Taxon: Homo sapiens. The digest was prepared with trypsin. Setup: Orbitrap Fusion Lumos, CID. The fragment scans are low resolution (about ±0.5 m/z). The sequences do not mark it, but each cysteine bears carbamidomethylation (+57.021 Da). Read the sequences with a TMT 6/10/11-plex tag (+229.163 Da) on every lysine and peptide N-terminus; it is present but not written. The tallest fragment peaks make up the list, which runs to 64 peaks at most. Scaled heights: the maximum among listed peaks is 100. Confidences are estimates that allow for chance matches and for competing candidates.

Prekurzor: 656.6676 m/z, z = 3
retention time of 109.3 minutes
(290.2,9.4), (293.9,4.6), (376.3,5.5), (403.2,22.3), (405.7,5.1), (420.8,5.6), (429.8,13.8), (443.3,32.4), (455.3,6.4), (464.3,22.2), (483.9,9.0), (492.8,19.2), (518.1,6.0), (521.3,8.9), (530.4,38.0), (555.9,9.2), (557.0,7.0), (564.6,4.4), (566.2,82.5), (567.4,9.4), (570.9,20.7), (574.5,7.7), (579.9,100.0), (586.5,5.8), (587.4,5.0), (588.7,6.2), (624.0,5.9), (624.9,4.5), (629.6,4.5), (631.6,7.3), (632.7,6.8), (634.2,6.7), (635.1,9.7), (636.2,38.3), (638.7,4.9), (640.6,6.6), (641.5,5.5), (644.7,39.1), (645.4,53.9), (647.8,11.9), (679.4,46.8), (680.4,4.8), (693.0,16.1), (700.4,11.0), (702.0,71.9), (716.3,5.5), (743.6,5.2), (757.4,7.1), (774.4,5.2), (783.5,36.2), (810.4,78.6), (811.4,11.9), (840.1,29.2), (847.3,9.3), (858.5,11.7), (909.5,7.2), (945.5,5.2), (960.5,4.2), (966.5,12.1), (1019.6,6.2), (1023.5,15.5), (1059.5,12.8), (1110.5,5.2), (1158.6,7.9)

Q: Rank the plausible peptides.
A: NVPCGTSGGVMIYIDR
Confidence: 0.99

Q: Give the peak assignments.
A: 579.9: b10^2+, 566.2: y4, 810.4: y6, 702.0: b12^2+, 645.4: b11^2+, 679.4: y5, 636.2: b11-H2O^2+, 530.4: b9^2+, 783.5: b13^2+, 443.3: b2, 840.1: b14^2+, 403.2: y3, 570.9: b10-H2O^2+, 492.8: b8-H2O^2+, 693.0: b12-H2O^2+, 1023.5: y9, 429.8: b6^2+, 1059.5: b9, 966.5: y8, 811.4: y6 M+1, 858.5: b6, 700.4: b4, 635.1: y12^2+, 290.2: y2, 567.4: y4 M+1, 555.9: y10^2+, 483.9: y8^2+, 521.3: b9-H2O^2+, 1158.6: b10, 909.5: y7, 757.4: b5, 455.3: y7^2+, 1110.5: y10, 774.4: b13-H2O^2+, 945.5: b7, 405.7: y6^2+, 680.4: y5 M+1

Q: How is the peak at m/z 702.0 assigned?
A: At m/z 702.0 the ion is b12^2+, which denotes the first 12 residues (NVPCGTSGGVMI), charge 2+.